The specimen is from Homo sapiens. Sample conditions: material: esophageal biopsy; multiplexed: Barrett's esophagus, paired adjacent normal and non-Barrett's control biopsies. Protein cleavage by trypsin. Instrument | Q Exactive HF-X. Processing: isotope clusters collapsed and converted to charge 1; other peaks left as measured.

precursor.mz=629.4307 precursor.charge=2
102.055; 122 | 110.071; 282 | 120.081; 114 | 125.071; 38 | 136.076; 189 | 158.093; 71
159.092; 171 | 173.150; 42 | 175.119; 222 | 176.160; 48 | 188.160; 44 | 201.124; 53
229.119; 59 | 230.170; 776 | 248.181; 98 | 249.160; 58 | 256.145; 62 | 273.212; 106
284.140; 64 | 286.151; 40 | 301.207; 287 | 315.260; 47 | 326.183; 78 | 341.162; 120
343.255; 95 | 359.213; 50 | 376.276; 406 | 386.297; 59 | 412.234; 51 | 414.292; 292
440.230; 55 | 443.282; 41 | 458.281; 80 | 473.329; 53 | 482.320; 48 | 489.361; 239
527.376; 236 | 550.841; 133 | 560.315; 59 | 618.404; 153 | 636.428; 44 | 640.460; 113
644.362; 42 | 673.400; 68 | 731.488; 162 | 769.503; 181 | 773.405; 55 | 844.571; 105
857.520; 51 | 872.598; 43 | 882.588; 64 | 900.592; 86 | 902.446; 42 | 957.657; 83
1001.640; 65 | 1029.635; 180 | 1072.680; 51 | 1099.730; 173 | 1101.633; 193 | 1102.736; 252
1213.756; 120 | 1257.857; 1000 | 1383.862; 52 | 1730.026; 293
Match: [+229.1629]-ALLLELK[+229.1629] (confident)
PTMs: a TMT 6/10/11-plex tag on the N-terminus and a TMT 6/10/11-plex tag on K7; Molecular formula: C54[13C]8H110N10[15N]2O14; Mass error: -0.4 ppm; Intensity explained: 50%; From protein: Ubiquitin-conjugating enzyme E2 R1 (CDC34, P49427); Species: Homo sapiens
Explained peaks: imm(E) = 102.055, tag ion = 230.170, a1+ = 273.212, b1+ = 301.207, y1+ = 376.276, a2+ = 386.297, b2+ = 414.292, y2+ = 489.361, b3+ = 527.376, y3+ = 618.404, b4+ = 640.460, y4+ = 731.488, b5+ = 769.503, y5+ = 844.571, b6+ = 882.588, y6+ = 957.657, precursor+ = 1257.857